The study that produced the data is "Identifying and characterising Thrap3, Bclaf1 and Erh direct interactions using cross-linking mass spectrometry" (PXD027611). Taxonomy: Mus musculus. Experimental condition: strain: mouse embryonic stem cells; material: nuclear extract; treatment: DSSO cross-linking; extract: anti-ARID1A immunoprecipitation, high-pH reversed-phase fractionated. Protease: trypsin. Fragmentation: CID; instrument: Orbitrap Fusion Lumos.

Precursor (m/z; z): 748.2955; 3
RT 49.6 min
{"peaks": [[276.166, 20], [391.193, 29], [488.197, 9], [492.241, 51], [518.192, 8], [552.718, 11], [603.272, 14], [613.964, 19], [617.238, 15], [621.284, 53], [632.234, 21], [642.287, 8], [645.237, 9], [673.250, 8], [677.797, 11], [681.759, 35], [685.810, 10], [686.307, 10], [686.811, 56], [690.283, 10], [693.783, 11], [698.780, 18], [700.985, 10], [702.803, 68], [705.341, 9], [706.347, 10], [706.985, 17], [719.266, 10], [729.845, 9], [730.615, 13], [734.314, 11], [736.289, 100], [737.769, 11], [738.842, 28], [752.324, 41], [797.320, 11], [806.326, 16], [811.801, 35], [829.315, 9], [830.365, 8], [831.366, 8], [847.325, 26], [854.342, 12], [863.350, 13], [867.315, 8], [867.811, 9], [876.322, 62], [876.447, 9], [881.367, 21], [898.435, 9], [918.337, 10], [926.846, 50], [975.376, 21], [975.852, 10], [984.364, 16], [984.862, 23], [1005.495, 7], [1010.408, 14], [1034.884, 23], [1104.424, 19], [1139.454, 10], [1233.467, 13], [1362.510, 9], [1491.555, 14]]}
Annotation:
276.166 → y2
391.193 → y3
492.241 → y4
621.284 → y5
752.324 → y6
881.367 → y7
1010.408 → y8
1139.454 → y9
698.780 → y11 2+
806.326 → y13 2+
863.350 → y14 2+
518.192 → b4
632.234 → b5
719.266 → b6
847.325 → b7
975.376 → b8
1104.424 → b9
1233.467 → b10
1362.510 → b11
1491.555 → b12
603.272 → y5-H2O
734.314 → y6-H2O
797.320 → y13-H2O 2+
854.342 → y14-H2O 2+
829.315 → b7-H2O
What it could be: {"QEEMNSQQEEEEMETDTR": "firm, 99%"}
PTMs: none
Molecular formula: C85H135N25O42S2
Theoretical neutral mass: 2241.8638 Da
Precursor error: +0.4 ppm
Explained intensity: 38%
Bond coverage: 13 of 17
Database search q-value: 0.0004
Protein match: Splicing factor 3B subunit 2 (Sf3b2, Q3UJB0)
Protein positions: 267-284
Species: Mus musculus